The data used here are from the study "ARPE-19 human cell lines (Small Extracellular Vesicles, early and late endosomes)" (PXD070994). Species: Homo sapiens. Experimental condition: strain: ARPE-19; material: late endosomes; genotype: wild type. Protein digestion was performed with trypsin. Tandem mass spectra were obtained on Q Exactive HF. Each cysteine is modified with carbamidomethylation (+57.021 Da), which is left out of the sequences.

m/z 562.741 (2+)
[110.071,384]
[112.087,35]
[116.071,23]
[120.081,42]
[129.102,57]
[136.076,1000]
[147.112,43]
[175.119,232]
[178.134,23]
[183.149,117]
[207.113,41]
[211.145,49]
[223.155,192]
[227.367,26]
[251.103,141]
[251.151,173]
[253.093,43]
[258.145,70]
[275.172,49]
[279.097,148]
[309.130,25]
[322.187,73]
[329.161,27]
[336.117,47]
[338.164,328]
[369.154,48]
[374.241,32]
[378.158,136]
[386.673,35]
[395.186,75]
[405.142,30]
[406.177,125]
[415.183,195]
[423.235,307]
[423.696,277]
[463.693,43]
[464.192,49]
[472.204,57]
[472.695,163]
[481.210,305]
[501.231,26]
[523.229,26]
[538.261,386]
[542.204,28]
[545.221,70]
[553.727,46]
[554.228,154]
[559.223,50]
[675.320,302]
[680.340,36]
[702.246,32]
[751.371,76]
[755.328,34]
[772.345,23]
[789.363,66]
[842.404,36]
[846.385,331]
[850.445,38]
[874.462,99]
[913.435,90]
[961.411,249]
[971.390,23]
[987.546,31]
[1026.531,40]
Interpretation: YDGNHDTFR 99%
Mods: none
Formula: C48H65N15O17
Theoretical neutral mass: 1123.4683 Da
Intensity explained: 72%
Observed mass: 1123.467 Da
Peak annotations:
[110.071,384] = imm H
[112.087,35] = imm R-NH3
[116.071,23] = n/a
[120.081,42] = imm F
[129.102,57] = n/a
[136.076,1000] = imm Y
[147.112,43] = n/a
[175.119,232] = y1
[178.134,23] = n/a
[183.149,117] = n/a
[207.113,41] = n/a
[211.145,49] = n/a
[223.155,192] = n/a
[227.367,26] = n/a
[251.103,141] = a2
[251.151,173] = n/a
[253.093,43] = int HD
[258.145,70] = n/a
[275.172,49] = n/a
[279.097,148] = b2
[309.130,25] = int GNH
[322.187,73] = y2
[329.161,27] = y5-H2O²⁺
[336.117,47] = b3
[338.164,328] = y5²⁺
[369.154,48] = n/a
[374.241,32] = n/a
[378.158,136] = n/a
[386.673,35] = y6-NH3²⁺
[395.186,75] = y6²⁺
[405.142,30] = n/a
[406.177,125] = n/a
[415.183,195] = y7-NH3²⁺
[423.235,307] = y3
[423.696,277] = y7²⁺
[463.693,43] = n/a
[464.192,49] = n/a
[472.204,57] = y8-H2O²⁺
[472.695,163] = y8-NH3²⁺
[481.210,305] = y8²⁺
[501.231,26] = n/a
[523.229,26] = n/a
[538.261,386] = y4
[542.204,28] = n/a
[545.221,70] = n/a
[553.727,46] = n/a
[554.228,154] = precursor-NH3²⁺
[559.223,50] = n/a
[675.320,302] = y5
[680.340,36] = n/a
[702.246,32] = b6
[751.371,76] = n/a
[755.328,34] = n/a
[772.345,23] = n/a
[789.363,66] = y6
[842.404,36] = n/a
[846.385,331] = y7
[850.445,38] = n/a
[874.462,99] = n/a
[913.435,90] = n/a
[961.411,249] = y8
[971.390,23] = n/a
[987.546,31] = n/a
[1026.531,40] = n/a